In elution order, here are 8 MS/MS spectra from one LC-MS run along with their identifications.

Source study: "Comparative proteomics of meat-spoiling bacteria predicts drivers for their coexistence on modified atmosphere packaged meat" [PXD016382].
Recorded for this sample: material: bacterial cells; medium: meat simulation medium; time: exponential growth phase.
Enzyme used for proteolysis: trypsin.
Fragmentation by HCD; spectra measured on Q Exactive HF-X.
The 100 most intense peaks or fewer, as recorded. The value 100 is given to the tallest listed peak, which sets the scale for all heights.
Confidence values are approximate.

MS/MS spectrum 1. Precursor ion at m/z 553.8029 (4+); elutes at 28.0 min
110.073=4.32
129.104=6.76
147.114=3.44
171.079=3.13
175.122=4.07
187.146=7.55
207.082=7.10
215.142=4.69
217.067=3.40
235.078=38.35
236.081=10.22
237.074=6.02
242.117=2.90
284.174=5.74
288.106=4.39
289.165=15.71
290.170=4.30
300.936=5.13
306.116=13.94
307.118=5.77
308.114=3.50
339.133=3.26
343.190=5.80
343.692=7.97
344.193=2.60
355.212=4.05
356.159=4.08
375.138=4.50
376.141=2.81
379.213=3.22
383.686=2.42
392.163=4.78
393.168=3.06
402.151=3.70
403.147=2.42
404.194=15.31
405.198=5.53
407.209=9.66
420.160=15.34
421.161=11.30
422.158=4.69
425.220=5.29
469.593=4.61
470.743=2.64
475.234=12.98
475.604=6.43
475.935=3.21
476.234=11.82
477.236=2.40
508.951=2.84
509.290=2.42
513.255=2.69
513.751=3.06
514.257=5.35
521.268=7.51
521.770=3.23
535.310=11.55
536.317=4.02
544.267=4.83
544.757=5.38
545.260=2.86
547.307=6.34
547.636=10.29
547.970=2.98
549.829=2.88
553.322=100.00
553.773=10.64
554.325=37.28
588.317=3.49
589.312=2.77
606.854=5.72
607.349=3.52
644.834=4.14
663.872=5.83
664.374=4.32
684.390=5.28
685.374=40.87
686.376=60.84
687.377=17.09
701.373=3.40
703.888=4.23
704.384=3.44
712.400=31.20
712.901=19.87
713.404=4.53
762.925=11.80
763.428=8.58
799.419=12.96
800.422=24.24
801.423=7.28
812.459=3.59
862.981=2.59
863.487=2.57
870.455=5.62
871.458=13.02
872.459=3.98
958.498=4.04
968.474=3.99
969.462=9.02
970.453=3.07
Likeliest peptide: LTDGTTVTPNNTASRPSKPVR, 90%
Order not shown by the fragments: L1-T2, D3-T5, T12-V20
Ions assigned: 712.400 (y13++); 712.901 (y13++ isotope); 762.925 (y14++); 763.428 (y14++ isotope); 187.146 (a2+); 663.872 (y12++); 606.854 (y11++); 215.142 (b2+); 713.404 (y13++ 2nd isotope); 664.374 (y12++ isotope); 703.888 (y13-NH3++); 175.122 (y1+); 812.459 (y15++); 704.384 (y13-NH3++ isotope); 549.829 (y10++); 508.951 (y14+++); 862.981 (y16++); 863.487 (y16++ isotope); 509.290 (y14+++ isotope)
Further peaks fit a co-eluting peptide: M[+15.9949]SANPIANGGR (2+, m/z 552.27): 235.078 (b2+); 289.165 (y3+); 306.116 (b3+); 420.160 (b4+); 684.390 (y7+)

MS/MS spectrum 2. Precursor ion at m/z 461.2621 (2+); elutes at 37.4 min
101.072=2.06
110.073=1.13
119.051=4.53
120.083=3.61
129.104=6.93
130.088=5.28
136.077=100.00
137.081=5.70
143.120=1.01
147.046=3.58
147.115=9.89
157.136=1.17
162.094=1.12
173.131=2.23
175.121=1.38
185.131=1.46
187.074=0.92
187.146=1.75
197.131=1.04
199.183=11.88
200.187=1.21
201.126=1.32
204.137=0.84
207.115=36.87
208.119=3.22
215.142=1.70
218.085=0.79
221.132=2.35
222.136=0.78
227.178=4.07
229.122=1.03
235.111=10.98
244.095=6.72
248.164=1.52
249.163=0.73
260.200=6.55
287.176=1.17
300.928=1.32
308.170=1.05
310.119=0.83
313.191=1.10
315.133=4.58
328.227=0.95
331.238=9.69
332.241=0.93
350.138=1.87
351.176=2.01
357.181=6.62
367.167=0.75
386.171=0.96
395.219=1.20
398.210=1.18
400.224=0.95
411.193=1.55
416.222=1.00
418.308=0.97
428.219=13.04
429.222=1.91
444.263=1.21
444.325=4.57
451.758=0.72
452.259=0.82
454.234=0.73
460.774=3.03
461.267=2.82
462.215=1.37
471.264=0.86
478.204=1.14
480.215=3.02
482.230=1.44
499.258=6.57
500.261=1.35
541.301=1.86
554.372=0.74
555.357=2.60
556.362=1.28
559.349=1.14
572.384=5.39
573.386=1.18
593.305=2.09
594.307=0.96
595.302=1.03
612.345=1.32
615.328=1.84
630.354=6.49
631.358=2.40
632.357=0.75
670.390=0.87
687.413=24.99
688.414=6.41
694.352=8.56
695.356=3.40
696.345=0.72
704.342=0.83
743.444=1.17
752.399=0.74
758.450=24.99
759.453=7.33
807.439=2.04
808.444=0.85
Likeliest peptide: YADQIAIK, 99%
Order not shown by the fragments: none
Ions assigned: 136.077 (immonium Y); 207.115 (a2+); 687.413 (y6+); 758.450 (y7+); 428.219 (internal ADQI); 235.111 (b2+); 147.115 (y1+); 331.238 (y3+); 759.453 (y7+ isotope); 129.104 (y1-H2O+); 244.095 (internal DQ); 357.181 (internal DQI); 260.200 (y2+); 688.414 (y6+ isotope); 137.081 (immonium Y isotope); 572.384 (y5+); 130.088 (y1-NH3+); 315.133 (internal ADQ); 444.325 (y4+); 208.119 (a2+ isotope); 555.357 (y5-NH3+); 101.072 (immonium Q); 429.222 (internal ADQI isotope); 350.138 (b3+); 185.131 (internal IA); 556.362 (y5-NH3+ isotope); 573.386 (y5+ isotope); 157.136 (internal IA-CO); 478.204 (b4+); 313.191 (internal QIA); 332.241 (y3+ isotope); 187.074 (internal AD); 670.390 (y6-NH3+); 452.259 (parent-H2O++)

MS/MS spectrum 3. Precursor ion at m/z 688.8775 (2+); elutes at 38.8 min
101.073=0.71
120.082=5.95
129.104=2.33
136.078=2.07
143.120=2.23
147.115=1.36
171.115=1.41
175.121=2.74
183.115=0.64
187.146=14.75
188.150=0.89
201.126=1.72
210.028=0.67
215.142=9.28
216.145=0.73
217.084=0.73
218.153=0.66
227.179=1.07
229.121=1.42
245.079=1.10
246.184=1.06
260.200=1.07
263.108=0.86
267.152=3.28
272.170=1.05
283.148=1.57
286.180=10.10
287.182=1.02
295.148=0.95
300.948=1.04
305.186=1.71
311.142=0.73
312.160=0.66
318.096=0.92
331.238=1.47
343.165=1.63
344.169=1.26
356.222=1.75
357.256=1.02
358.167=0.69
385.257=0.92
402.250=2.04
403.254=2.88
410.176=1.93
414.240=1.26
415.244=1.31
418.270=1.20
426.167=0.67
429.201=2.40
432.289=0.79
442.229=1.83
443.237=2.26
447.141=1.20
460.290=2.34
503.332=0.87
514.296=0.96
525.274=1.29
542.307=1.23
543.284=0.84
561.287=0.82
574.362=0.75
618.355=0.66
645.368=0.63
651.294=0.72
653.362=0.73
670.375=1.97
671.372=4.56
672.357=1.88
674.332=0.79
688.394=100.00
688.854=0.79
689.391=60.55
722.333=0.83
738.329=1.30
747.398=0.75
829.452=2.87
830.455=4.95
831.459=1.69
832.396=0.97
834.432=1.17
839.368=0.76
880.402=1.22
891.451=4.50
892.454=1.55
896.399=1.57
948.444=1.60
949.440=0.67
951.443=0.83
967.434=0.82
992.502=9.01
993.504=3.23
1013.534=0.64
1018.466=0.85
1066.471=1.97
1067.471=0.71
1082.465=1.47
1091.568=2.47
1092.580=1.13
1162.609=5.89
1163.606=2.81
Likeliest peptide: TIAVTGSEDATLAK, 99%
Order not shown by the fragments: T1-I2, D9-A10
Ions assigned: 187.146 (a2+); 286.180 (b3+); 215.142 (b2+); 992.502 (y10+); 1162.609 (y12+); 891.451 (y9+); 993.504 (y10+ isotope); 1163.606 (y12+ isotope); 1091.568 (y11+); 129.104 (y1-H2O+); 201.126 (y2-NH3+); 892.454 (y9+ isotope); 331.238 (y3+); 147.115 (y1+); 834.432 (y8+); 1092.580 (y11+ isotope); 287.182 (b3+ isotope); 188.150 (a2+ isotope); 432.289 (y4+); 747.398 (y7+); 216.145 (b2+ isotope); 618.355 (y6+); 218.153 (y2+)
Further peaks fit a co-eluting peptide: FFDAGTSGGM[+15.9949]SGAR (2+, m/z 688.81): 175.121 (y1+); 295.148 (b2+); 410.176 (b3+); 651.294 (y7+); 738.329 (y8+); 896.399 (y10+); 967.434 (y11+); 1082.465 (y12+)

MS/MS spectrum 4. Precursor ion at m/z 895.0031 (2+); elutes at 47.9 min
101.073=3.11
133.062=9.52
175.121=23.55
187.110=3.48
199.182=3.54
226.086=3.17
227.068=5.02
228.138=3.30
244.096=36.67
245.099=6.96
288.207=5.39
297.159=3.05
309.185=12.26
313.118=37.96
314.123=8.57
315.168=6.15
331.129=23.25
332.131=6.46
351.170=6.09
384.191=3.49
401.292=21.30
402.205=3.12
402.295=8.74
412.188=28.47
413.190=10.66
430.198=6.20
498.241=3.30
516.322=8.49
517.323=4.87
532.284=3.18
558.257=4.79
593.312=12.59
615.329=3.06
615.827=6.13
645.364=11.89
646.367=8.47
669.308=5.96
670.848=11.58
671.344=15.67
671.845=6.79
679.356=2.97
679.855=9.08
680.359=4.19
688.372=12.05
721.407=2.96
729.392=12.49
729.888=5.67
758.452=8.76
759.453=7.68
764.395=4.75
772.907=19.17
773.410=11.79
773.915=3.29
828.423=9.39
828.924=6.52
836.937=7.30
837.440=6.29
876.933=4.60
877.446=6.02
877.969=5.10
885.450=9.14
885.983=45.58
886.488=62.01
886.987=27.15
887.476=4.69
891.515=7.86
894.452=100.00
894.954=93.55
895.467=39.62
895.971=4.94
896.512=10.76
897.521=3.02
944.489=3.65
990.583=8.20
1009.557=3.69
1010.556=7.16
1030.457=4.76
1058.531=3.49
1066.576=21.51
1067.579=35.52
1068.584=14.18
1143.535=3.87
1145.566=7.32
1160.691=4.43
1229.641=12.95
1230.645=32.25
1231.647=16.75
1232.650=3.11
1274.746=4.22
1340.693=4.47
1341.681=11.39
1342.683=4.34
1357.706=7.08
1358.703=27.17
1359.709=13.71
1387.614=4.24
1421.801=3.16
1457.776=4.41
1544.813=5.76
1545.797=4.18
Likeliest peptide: QPAAFNGIVGLKPTYGR, 99%
Order not shown by the fragments: Q1-A3, G7-I8, G10-L11, P13-G16
Ions assigned: 886.488 (parent-NH3++); 886.987 (parent-NH3++ isotope); 175.121 (y1+); 593.312 (y5+); 990.583 (y9+); 891.515 (y8+); 351.170 (b4-NH3+); 669.308 (b7-NH3+); 1160.691 (y11+); 1274.746 (y12+); 498.241 (b5-NH3+); 1421.801 (y13+); 101.073 (a1+); 297.159 (b3+); 721.407 (y6+)
Further peaks fit a co-eluting peptide: DQSVQYGNHIEDLIR (2+, m/z 893.95): 244.096 (b2+); 288.207 (y2+); 331.129 (b3+); 401.292 (y3+); 430.198 (b4+); 516.322 (y4+); 558.257 (b5+); 645.364 (y5+); 758.452 (y6+); 1009.557 (y8+); 1066.576 (y9+); 1229.641 (y10+); 1357.706 (y11+)

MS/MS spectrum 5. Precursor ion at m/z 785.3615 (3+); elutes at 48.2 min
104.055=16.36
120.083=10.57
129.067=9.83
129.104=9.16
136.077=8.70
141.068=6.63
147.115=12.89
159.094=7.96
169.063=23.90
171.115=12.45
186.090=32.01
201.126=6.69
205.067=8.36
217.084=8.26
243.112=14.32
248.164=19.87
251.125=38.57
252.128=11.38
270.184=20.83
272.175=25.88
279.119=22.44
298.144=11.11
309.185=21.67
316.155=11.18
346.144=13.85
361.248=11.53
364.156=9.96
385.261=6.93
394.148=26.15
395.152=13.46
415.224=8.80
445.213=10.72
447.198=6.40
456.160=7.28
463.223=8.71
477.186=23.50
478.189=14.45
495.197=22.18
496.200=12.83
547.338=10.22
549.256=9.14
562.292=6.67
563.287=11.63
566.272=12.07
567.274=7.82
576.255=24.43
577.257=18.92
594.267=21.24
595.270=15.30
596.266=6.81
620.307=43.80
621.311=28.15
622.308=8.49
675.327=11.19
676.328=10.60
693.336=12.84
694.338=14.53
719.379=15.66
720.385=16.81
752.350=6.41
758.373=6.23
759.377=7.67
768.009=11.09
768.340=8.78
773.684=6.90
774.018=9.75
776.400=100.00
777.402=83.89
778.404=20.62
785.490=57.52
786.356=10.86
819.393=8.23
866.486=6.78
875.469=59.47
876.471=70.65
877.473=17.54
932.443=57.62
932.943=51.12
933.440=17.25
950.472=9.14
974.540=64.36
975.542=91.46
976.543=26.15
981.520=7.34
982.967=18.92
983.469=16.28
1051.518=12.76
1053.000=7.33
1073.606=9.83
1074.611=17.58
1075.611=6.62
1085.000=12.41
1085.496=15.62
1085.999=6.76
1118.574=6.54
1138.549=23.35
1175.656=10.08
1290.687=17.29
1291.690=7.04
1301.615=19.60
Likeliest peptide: GQGM[+15.9949]TPENFEEHDGYVWLTK, 99%
Order not shown by the fragments: G1-Q2, P6-E7, N8-E11, G14-W17
Ions assigned: 932.443 (y15++); 932.943 (y15++ isotope); 186.090 (b2+); 169.063 (b2-NH3+); 248.164 (y2+); 982.967 (y16++); 933.440 (y15++ 2nd isotope); 104.055 (immonium M); 983.469 (y16++ isotope); 1085.496 (y18++ isotope); 243.112 (b3+); 147.115 (y1+); 1085.000 (y18++); 361.248 (y3+); 120.083 (immonium F); 129.104 (y1-H2O+); 136.077 (immonium Y); 819.393 (y13++); 159.094 (immonium W); 981.520 (y8+); 1053.000 (y18-CH4SO++); 866.486 (y7+); 1085.999 (y18++ 2nd isotope); 1118.574 (y9+)

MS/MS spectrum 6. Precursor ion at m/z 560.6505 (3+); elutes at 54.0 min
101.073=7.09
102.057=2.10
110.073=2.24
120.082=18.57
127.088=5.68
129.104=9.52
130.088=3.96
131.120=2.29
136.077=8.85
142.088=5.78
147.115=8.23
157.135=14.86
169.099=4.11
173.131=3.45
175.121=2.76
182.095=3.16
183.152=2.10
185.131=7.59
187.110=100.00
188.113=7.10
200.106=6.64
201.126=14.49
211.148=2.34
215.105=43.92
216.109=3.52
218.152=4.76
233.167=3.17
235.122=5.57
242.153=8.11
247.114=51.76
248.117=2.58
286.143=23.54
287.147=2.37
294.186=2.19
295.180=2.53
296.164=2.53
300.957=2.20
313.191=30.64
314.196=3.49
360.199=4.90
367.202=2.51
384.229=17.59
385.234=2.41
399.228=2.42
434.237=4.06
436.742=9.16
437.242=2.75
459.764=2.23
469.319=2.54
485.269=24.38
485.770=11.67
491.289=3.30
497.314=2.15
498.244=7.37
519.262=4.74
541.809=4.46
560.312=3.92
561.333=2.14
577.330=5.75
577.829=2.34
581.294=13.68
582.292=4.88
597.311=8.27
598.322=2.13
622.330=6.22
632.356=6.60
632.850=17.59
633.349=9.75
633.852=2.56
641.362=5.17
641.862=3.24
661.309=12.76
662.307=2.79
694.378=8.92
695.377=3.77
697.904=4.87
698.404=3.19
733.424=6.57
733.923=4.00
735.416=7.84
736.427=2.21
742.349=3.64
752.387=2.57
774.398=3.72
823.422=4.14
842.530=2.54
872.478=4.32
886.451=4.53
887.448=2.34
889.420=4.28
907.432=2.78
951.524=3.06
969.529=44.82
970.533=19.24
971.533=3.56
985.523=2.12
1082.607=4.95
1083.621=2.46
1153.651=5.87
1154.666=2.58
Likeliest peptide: DVALQALPHLMTTAAK, 99%
Order not shown by the fragments: D1-V2, T12-A14
Ions assigned: 187.110 (a2+); 969.529 (y9+); 215.105 (b2+); 313.191 (internal ALQ); 485.269 (y9++); 286.143 (b3+); 970.533 (y9+ isotope); 384.229 (internal ALQA); 632.850 (y12-NH3++); 157.135 (internal AL-CO); 201.126 (y2-NH3+); 485.770 (y9++ isotope); 633.349 (y12-NH3++ isotope); 129.104 (y1-H2O+); 436.742 (y8++); 147.115 (y1+); 242.153 (internal LQ); 735.416 (y7+); 185.131 (internal AL); 188.113 (a2+ isotope); 101.073 (immonium Q); 200.106 (internal QA); 632.356 (y12-H2O++); 733.424 (y14++); 622.330 (y6+); 1153.651 (y11+); 577.330 (y11++); 235.122 (internal PH); 641.362 (y12++); 1082.607 (y10+); 697.904 (y13++); 218.152 (y2+); 541.809 (y10++); 872.478 (y8+); 733.923 (y14++ isotope); 130.088 (y1-NH3+); 971.533 (y9+ 2nd isotope); 216.109 (b2+ isotope); 314.196 (internal ALQ isotope); 491.289 (y5+); 641.862 (y12++ isotope); 698.404 (y13++ isotope); 951.524 (y9-H2O+); 437.242 (y8++ isotope); 633.852 (y12-NH3++ 2nd isotope); 399.228 (b4+); 385.234 (internal ALQA isotope); 287.147 (b3+ isotope); 211.148 (internal LP); 577.829 (y11++ isotope); 110.073 (immonium H); 598.322 (b6+); 183.152 (internal LP-CO)
Further peaks fit a co-eluting peptide: KAGDFPVGNVIFMQR (3+, m/z 560.31): 175.121 (y1+); 519.262 (b5+); 581.294 (y4+); 694.378 (y5+); 886.451 (b9+); 985.523 (b10+)

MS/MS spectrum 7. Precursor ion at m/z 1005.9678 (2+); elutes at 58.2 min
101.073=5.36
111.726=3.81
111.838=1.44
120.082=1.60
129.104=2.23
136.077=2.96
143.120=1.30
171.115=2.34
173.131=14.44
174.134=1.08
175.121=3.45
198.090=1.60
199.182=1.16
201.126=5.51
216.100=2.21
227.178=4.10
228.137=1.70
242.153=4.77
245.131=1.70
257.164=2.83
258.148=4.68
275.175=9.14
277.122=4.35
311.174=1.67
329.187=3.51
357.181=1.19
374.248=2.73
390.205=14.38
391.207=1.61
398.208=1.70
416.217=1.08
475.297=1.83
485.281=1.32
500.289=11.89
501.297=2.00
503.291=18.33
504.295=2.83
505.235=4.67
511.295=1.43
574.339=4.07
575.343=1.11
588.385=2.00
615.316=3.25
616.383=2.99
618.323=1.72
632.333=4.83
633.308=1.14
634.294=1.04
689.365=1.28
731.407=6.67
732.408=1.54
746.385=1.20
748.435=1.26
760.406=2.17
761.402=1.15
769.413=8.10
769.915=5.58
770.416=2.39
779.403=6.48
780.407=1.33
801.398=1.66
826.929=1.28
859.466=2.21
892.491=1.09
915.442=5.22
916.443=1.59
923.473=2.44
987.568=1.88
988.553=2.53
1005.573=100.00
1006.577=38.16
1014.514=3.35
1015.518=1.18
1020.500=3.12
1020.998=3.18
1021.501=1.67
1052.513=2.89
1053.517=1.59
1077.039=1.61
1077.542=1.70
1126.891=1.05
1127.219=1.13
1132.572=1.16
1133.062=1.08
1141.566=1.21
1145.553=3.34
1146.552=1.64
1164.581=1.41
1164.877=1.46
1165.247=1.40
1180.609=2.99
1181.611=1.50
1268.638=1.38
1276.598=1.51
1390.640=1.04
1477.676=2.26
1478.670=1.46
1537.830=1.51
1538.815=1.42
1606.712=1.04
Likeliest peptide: GLAYESNMMVNWDPIDR, 99%
Order not shown by the fragments: G1-L2, P14-D16
Ions assigned: 500.289 (y4+); 915.442 (y7+); 242.153 (b3+); 175.121 (y1+); 1014.514 (y8+); 1145.553 (y9+); 615.316 (y5+); 136.077 (immonium Y); 171.115 (b2+); 1477.676 (y12+); 501.297 (y4+ isotope); 801.398 (y6+); 1146.552 (y9+ isotope); 916.443 (y7+ isotope); 1276.598 (y10+); 1478.670 (y12+ isotope); 143.120 (a2+); 1015.518 (y8+ isotope); 1390.640 (y11+); 1606.712 (y13+)
Further peaks fit a co-eluting peptide: TVQSLLNYQGAGHNAAIQIGSQDDPFIKEYADAIGASR (4+, m/z 1005.52): 201.126 (b2+); 329.187 (b3+); 416.217 (b4+); 574.339 (y6+); 689.365 (y7+); 760.406 (y8+); 923.473 (y9+); 1052.513 (y10+); 1180.609 (y11+); 1537.830 (y14+)

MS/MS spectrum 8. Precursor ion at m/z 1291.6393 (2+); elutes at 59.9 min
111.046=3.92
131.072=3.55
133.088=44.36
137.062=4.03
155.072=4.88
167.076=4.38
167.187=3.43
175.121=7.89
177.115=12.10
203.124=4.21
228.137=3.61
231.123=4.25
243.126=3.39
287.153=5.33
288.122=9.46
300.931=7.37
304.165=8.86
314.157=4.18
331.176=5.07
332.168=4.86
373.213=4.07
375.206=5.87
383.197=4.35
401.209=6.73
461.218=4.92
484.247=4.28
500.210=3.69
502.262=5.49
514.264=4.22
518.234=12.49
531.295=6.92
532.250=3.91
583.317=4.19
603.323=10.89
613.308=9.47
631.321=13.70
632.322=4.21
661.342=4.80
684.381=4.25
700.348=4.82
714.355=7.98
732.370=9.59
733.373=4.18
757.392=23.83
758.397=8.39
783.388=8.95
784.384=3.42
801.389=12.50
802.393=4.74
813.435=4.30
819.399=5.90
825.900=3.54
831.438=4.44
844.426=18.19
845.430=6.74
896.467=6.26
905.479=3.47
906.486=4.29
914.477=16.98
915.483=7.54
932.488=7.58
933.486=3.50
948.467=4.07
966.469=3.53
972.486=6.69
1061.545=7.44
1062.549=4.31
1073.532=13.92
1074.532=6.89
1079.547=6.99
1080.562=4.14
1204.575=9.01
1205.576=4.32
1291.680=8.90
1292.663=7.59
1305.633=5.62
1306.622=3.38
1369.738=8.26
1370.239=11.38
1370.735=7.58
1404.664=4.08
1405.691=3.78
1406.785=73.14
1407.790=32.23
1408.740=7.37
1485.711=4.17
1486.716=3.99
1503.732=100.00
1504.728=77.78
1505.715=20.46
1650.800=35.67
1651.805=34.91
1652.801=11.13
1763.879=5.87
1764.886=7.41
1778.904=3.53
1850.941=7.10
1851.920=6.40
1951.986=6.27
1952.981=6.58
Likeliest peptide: MVTEGITSLFPTTMTQSPENIER, 99%
Order not shown by the fragments: M1-V2, P11-T12, P18-E19, N20-I21
Ions assigned: 1503.732 (y13+); 1504.728 (y13+ isotope); 1650.800 (y14+); 1651.805 (y14+ isotope); 757.392 (y6+); 844.426 (y7+); 914.477 (b9-H2O+); 1073.532 (y9+); 631.321 (b6+); 801.389 (b8-H2O+); 518.234 (b5+); 1652.801 (y14+ 2nd isotope); 603.323 (a6+); 732.370 (b7+); 613.308 (b6-H2O+); 288.122 (internal TEG); 1204.575 (y10+); 304.165 (y2+); 758.397 (y6+ isotope); 714.355 (b7-H2O+); 175.121 (y1+); 932.488 (b9+); 915.483 (b9-H2O+ isotope); 1061.545 (y19++); 1764.886 (y15+ isotope); 1079.547 (b10+); 531.295 (y4+); 1074.532 (y9+ isotope); 845.430 (y7+ isotope); 401.209 (internal TEGI); 972.486 (y8+); 1952.981 (y17+ isotope); 1951.986 (y17+); 819.399 (b8+); 1763.879 (y15+); 1305.633 (y11+); 461.218 (b4+); 332.168 (b3+); 802.393 (b8-H2O+ isotope); 1205.576 (y10+ isotope); 231.123 (b2+); 514.264 (y4-NH3+); 203.124 (a2+); 632.322 (b6+ isotope); 314.157 (b3-H2O+); 733.373 (b7+ isotope); 1485.711 (y13-H2O+); 1486.716 (y13-H2O+ isotope); 532.250 (internal PTTMT); 228.137 (internal NI); 825.900 (y14++); 933.486 (b9+ isotope)